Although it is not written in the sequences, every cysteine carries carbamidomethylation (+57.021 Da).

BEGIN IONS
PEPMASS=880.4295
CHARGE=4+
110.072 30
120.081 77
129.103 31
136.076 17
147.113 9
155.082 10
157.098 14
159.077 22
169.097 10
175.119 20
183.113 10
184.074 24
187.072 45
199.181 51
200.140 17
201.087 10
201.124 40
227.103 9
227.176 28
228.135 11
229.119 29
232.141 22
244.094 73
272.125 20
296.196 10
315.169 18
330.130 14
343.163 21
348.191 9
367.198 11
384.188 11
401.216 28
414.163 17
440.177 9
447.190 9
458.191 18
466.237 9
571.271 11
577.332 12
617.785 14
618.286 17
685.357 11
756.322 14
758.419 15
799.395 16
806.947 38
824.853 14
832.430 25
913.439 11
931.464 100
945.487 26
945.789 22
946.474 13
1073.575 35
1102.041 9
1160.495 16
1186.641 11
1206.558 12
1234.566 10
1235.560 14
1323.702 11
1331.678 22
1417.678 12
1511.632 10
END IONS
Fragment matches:
mz,ion
175.119,y_1 +R
401.216,y_3 +PE
685.357,y_6 +NAV
832.430,y_7 +F
1073.575,y_9 +QL
1186.641,y_10 +I
1323.702,y_11 +H
1102.041,y_18^2+
1417.678,y_24^2+
187.072,b_2 +DA
244.094,b_3 +G
343.163,b_4 +V
458.191,b_5 +D
571.271,b_6 +I
384.188,y_3-17
440.177,b_5-18
159.077,a_2
315.169,a_4
228.135,internal AGV
272.125,internal GVD
414.163,internal PSND
110.072,Imm-H
120.081,Imm-F
136.076,Imm-Y
Interpretation: DAGVDIIPSNDFAHYDHVLDHIQLFNAVPER with an M+1 precursor (confidence 0.55); else DAGVDIIPSN[Deamidated]DFAHYDHVLDHIQLFNAVPER (confidence 0.25)
The extra dalton could be deamidation or an isotope peak.
Species: Neurospora crassa
Measured neutral mass: 3517.689 Da (M+1 peak)

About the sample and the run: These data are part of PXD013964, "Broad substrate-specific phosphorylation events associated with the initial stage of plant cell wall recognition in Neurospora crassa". The biological material was derived from Neurospora crassa. Conditions of this sample: strain: FGSC 2489; genotype: wild type; medium: Vogel's salts, pre-grown on 2% sucrose; treatment: D-xylose; dose: 2 mM; time: 2 minute. Protease: trypsin. The data come from Q Exactive.